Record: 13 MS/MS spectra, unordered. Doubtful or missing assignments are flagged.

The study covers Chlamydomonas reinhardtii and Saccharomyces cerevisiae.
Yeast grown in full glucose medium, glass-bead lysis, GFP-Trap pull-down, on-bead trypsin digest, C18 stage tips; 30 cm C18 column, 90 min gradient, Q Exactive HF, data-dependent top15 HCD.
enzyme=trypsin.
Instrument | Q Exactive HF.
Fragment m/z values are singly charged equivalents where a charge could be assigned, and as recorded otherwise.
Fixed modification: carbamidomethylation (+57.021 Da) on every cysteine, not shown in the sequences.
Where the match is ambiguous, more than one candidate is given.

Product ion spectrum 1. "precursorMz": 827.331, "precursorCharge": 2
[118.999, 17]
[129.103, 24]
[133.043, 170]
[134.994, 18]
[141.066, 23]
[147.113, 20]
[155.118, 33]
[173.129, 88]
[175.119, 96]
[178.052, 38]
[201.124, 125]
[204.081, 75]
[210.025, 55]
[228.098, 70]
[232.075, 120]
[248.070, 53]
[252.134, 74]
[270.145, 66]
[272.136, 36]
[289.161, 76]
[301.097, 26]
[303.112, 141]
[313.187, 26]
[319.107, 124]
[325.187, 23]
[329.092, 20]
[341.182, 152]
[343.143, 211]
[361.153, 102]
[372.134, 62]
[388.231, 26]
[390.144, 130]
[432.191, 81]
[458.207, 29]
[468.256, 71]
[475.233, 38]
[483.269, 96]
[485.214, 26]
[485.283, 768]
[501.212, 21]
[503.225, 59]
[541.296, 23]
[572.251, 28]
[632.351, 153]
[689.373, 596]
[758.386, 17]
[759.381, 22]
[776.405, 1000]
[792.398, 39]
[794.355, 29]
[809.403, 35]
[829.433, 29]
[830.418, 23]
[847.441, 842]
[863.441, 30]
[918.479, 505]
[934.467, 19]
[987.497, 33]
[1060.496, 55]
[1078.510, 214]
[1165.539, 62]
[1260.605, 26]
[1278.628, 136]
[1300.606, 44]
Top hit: unidentified

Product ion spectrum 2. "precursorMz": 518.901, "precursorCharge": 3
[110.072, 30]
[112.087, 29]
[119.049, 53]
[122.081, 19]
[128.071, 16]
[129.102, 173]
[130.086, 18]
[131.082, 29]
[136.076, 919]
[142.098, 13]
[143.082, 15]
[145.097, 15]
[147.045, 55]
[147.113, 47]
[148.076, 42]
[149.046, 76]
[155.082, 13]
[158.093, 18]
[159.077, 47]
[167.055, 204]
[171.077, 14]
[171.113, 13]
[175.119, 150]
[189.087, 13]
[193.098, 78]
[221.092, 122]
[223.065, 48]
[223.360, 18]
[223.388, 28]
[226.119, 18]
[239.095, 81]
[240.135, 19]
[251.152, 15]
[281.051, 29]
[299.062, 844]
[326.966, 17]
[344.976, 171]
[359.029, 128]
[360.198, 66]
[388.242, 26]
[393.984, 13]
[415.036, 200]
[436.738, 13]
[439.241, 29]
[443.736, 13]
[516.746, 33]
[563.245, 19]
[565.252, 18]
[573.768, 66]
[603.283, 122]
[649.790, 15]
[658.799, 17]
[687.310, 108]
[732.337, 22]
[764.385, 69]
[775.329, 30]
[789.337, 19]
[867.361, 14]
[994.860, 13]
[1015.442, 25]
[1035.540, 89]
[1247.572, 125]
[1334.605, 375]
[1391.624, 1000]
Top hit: YGSTNTRGDNEGQR
Conf.: 99%
Not ruled out: -
Calculated monoisotopic mass: 1553.6819 Da
Protein match: Multiprotein-bridging factor 1 (MBF1, O14467)
Location: 48-61
Peak annotations: immonium R-17 (112.09); immonium Y (136.08); y1-17 (158.09); int. ST-18 (171.08); y1 (175.12); int. ST (189.09); a2 (193.10); b2 (221.09); y3 (360.20); y9(2+) (516.75); y10-17(2+) (565.25); y10(2+) (573.77); y5 (603.28); y12-18(2+) (658.80); y13-18(2+) (687.31); y7 (775.33); y11 (1247.57); y12 (1334.61); y13 (1391.62)

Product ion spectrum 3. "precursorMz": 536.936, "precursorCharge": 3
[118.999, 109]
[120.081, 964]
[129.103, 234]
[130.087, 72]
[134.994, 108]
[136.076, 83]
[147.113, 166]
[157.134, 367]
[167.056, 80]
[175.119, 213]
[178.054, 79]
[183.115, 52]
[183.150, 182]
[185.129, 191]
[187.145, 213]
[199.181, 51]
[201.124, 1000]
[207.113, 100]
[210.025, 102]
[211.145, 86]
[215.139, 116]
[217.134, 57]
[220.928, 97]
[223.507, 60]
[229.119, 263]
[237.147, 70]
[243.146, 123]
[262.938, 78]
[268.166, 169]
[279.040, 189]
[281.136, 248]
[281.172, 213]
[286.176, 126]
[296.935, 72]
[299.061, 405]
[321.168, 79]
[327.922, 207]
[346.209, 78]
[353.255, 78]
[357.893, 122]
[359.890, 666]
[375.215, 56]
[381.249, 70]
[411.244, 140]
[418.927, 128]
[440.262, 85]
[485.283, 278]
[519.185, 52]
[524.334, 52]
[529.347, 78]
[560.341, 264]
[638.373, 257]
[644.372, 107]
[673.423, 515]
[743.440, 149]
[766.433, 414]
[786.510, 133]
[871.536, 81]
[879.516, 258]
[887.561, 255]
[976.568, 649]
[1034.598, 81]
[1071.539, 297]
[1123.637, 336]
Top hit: QLSRTNNSTM[+15.9949]ERR
Conf.: 60%
Not ruled out: -
Peak annotations: y1 (175.12); b4(2+) (243.15); b4 (485.28)

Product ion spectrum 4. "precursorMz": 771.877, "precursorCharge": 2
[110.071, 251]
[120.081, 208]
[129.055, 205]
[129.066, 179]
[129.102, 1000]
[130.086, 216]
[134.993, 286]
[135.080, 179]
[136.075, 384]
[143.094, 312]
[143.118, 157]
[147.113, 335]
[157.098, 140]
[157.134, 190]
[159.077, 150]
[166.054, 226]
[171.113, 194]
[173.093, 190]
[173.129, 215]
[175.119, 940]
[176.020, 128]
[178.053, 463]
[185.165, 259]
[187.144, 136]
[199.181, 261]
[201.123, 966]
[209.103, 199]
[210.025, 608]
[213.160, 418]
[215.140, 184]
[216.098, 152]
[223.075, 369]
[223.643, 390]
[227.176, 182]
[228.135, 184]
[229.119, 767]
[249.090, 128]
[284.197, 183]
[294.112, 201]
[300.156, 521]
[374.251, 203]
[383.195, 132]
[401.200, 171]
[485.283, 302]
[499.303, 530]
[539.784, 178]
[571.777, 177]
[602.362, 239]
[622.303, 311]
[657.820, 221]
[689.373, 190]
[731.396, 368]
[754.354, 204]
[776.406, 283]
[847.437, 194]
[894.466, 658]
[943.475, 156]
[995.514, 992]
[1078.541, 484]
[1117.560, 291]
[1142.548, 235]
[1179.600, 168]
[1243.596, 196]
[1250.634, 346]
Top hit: DLATM[+15.9949]TYEEVAKR
Conf.: 99%
Not ruled out: -
Calculated monoisotopic mass: 1541.7396 Da
Protein match: Fatty acid synthase subunit beta (FAS1, P07149)
Location: 913-925
Peak annotations: immonium Y (136.08); y1 (175.12); a2 (201.12); b2 (229.12); b3 (300.16); y3 (374.25); b4-18 (383.20); b4 (401.20); y9(2+) (571.78); y5 (602.36); y10(2+) (622.30); y11(2+) (657.82); y6 (731.40); y7 (894.47); y8 (995.51); y9 (1142.55); y10-64 (1179.60); y10 (1243.60); y11-64 (1250.63)

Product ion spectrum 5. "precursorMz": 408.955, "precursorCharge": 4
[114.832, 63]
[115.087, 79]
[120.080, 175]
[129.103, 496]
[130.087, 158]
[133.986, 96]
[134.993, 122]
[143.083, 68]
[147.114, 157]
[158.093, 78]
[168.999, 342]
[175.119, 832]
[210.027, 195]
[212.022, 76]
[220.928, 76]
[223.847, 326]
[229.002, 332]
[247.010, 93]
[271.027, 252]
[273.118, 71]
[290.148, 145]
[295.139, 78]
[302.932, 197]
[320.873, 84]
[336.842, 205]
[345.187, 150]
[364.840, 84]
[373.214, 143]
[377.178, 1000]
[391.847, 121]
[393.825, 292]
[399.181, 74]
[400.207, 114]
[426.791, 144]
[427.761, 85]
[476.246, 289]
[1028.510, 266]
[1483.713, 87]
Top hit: GKRPSTTQGDEVSDR
Conf.: 90%
Not ruled out: -
Calculated monoisotopic mass: 1631.7863 Da
Protein match: 25S rRNA (cytosine(2870)-C(5))-methyltransferase (NOP2, P40991)
Location: 34-48
Peak annotations: y1-17 (158.09); y1 (175.12); y2-17 (273.12); y2 (290.15); y3 (377.18); y4 (476.25); b10 (1028.51)

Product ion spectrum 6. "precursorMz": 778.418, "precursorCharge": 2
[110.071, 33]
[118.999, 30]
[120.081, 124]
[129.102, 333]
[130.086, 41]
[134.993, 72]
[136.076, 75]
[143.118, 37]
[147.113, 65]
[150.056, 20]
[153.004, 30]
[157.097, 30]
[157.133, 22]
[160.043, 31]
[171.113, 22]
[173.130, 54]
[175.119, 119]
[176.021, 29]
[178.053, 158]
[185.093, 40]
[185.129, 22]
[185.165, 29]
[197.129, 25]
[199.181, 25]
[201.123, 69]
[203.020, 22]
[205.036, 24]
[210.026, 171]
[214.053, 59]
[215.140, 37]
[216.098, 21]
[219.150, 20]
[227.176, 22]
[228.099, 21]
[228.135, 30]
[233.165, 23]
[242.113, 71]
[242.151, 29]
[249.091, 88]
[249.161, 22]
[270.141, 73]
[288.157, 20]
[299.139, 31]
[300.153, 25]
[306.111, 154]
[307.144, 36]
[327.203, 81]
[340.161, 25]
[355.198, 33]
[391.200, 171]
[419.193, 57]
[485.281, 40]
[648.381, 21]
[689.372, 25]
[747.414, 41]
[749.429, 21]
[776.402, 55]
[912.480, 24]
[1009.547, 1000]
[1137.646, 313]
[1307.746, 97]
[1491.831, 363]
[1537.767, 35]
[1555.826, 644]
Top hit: TM[+15.9949]GIKPYTINVFR
Conf.: 99%
Not ruled out: -
Calculated monoisotopic mass: 1554.8228 Da
Protein match: Endoplasmic reticulum transmembrane helix translocase (SPF1, P39986)
Location: 248-260
Peak annotations: immonium F (120.08); immonium Y (136.08); y1 (175.12); b2-64 (185.09); b3-64 (242.11); b2 (249.09); b3 (306.11); int. INV (327.20); b4-64 (355.20); a4 (391.20); b4 (419.19); y5 (648.38); y6 (749.43); y8 (1009.55); y9 (1137.65); y11 (1307.75); precursor (1555.83)

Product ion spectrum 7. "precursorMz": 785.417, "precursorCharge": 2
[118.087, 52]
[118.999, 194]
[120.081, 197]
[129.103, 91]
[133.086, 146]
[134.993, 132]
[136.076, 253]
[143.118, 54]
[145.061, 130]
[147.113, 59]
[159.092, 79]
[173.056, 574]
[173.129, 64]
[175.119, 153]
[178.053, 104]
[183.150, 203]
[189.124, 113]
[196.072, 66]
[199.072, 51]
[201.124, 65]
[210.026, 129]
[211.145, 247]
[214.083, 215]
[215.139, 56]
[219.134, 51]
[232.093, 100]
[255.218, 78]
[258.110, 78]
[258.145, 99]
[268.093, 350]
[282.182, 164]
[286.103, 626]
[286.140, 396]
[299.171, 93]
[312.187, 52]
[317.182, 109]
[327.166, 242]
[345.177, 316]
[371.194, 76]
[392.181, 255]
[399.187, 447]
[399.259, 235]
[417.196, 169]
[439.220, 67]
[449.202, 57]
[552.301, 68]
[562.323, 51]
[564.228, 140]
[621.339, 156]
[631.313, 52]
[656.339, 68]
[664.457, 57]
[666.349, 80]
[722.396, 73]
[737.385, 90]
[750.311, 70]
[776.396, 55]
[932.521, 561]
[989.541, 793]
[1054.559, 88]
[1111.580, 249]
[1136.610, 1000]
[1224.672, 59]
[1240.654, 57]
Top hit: no confident match

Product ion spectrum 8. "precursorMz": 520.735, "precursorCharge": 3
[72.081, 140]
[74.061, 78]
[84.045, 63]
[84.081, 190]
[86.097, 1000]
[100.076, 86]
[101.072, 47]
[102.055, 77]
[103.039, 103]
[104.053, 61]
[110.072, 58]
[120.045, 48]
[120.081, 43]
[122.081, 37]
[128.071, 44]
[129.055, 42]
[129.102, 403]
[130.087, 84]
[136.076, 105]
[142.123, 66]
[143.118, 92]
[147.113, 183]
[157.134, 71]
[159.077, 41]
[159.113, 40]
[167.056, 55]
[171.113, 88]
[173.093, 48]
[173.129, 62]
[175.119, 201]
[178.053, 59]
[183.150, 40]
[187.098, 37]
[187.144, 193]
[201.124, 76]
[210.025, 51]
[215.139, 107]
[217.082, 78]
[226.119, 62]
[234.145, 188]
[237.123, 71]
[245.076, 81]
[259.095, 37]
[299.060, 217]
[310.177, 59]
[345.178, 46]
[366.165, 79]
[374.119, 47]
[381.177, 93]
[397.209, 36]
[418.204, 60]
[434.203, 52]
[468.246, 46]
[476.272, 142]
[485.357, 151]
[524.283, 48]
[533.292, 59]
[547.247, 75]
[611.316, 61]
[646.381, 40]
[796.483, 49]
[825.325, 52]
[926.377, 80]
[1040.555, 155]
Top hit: no confident match

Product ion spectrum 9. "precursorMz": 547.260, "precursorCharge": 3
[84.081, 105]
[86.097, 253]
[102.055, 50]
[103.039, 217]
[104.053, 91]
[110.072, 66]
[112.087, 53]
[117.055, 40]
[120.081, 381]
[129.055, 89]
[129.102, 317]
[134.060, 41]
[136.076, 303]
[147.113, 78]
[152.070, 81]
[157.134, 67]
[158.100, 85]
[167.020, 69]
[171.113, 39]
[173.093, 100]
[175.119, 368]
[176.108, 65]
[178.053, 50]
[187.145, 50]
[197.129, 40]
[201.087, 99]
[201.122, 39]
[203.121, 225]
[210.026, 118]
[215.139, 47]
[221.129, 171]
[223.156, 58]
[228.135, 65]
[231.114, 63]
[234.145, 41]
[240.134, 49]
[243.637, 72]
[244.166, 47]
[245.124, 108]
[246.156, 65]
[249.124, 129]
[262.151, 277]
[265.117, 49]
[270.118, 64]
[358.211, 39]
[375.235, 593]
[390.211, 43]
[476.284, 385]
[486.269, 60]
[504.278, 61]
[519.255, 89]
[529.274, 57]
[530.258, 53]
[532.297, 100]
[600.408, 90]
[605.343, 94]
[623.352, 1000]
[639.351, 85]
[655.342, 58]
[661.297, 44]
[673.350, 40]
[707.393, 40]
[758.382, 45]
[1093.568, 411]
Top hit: unidentified

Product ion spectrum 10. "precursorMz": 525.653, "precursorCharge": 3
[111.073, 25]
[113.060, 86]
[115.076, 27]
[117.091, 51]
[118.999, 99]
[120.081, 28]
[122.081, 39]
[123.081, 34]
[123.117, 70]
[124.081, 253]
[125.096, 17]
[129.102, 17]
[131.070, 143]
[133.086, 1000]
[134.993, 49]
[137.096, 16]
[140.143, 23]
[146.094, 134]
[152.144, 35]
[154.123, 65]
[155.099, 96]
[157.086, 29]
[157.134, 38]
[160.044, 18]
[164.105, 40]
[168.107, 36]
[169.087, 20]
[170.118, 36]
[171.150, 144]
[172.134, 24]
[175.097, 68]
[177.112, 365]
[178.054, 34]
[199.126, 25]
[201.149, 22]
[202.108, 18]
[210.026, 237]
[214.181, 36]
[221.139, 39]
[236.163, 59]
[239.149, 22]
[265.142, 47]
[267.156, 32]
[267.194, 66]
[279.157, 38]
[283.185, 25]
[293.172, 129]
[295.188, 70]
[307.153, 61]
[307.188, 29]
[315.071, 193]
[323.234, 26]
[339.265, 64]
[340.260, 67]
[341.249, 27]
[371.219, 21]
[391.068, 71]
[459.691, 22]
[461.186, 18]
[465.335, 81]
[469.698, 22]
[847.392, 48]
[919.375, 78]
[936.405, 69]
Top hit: no peptide assigned

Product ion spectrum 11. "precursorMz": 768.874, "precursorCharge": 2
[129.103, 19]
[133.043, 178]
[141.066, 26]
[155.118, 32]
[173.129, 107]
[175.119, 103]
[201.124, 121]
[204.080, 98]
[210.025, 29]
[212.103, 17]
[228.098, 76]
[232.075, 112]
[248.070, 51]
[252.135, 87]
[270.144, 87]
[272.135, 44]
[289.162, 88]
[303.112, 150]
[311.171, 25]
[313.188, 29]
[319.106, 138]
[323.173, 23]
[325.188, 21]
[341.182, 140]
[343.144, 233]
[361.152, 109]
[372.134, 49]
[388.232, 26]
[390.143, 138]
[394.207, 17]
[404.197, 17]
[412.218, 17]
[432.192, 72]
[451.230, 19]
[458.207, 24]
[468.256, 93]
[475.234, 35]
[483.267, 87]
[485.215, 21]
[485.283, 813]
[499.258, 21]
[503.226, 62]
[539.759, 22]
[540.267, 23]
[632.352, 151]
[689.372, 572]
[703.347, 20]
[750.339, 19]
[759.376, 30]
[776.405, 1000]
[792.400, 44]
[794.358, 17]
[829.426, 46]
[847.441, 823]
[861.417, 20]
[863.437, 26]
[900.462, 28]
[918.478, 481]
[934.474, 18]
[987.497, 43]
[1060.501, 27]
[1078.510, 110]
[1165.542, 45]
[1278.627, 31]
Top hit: unidentified

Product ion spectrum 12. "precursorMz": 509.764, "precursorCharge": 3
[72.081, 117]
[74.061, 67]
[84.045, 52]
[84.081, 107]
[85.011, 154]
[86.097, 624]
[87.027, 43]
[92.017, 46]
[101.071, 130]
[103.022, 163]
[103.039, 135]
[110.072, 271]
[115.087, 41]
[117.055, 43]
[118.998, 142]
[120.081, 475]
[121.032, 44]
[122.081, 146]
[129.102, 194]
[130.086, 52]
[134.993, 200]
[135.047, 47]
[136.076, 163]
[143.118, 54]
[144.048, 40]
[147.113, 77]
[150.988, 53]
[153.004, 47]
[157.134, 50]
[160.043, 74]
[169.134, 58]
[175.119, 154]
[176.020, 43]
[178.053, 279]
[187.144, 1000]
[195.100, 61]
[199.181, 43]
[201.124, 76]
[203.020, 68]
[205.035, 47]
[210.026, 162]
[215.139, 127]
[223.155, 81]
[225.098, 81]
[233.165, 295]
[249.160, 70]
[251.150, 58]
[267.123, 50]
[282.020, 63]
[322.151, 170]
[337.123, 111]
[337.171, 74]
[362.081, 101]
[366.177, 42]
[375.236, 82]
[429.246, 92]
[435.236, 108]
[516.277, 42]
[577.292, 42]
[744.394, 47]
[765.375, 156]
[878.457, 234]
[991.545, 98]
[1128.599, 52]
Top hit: no peptide assigned

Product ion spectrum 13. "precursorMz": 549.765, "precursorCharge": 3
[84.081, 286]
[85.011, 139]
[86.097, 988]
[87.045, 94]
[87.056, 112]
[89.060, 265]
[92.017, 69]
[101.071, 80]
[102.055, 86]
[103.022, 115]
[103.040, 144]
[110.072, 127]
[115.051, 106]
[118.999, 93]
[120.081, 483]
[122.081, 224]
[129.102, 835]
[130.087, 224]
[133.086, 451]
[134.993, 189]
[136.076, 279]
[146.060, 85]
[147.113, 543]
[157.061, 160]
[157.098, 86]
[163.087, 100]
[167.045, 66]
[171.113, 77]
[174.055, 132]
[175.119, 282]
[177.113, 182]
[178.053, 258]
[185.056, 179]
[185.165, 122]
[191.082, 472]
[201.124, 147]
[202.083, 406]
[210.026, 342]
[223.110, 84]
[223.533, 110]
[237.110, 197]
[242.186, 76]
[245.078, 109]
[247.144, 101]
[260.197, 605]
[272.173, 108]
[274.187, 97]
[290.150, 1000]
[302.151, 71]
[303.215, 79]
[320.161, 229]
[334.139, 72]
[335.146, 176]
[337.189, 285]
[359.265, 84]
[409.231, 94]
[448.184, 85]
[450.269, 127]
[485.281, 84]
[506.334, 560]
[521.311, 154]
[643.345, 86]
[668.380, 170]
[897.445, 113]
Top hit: none found